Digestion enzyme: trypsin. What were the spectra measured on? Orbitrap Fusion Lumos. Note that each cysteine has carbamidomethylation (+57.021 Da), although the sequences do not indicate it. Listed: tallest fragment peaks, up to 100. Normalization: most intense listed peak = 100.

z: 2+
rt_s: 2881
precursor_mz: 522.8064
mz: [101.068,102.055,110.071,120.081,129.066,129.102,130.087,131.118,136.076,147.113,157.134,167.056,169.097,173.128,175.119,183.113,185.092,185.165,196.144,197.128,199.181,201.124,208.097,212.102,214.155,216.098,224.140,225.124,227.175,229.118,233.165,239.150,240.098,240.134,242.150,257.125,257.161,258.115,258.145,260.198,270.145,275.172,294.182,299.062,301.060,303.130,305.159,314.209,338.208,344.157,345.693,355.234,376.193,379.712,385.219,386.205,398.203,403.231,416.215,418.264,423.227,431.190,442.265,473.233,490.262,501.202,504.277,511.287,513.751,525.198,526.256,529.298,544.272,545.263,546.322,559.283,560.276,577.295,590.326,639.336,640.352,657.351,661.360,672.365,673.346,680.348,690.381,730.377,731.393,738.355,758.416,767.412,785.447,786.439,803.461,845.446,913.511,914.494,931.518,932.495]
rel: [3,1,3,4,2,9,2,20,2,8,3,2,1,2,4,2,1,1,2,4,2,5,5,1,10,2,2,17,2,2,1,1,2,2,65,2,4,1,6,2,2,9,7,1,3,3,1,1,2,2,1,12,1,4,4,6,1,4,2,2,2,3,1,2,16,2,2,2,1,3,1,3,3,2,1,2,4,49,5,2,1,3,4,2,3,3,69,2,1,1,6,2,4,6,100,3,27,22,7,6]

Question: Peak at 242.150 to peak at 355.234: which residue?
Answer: A difference of 113.084 is observed; it matches leucine or isoleucine (L/I), residue mass 113.084.

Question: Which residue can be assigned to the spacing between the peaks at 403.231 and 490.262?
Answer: Spacing 87.031 -> serine (S), residue mass 87.032.

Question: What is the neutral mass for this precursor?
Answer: M = (m/z − 1.00728) × 2 = 1043.598 Da.

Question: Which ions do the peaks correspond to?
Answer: 147.11: y1 | 275.17: y2 | 403.23: y3 | 490.26: y4 | 577.30: y5 | 690.38: y6 | 345.69: y6++ | 803.46: y7 | 931.52: y8 | 242.15: b2 | 355.23: b3 | 129.10: y1-H2O | 130.09: y1-NH3 | 257.16: y2-H2O | 258.15: y2-NH3 | 385.22: y3-H2O | 386.21: y3-NH3 | 473.23: y4-NH3 | 559.28: y5-H2O | 672.37: y6-H2O | 673.35: y6-NH3 | 785.45: y7-H2O | 786.44: y7-NH3 | 913.51: y8-H2O | 914.49: y8-NH3 | 224.14: b2-H2O | 225.12: b2-NH3 | 338.21: b3-NH3 | 214.16: a2 | 173.13: internal LS-CO | 183.11: internal LS-H2O | 199.18: internal IL-CO | 201.12: internal LS | 216.10: internal SQ | 227.18: internal IL | 257.13: internal QQ | 303.13: internal SSQ | 314.21: internal ILS | 344.16: internal SQQ | 416.22: internal LSSQ | 431.19: internal SSQQ | 442.27: internal QILS

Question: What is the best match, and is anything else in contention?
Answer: IQILSSQQK
How sure: confident
Competing matches: nothing close

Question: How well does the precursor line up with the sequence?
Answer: We calculate m/z 522.8060, so the error is +0.7 ppm.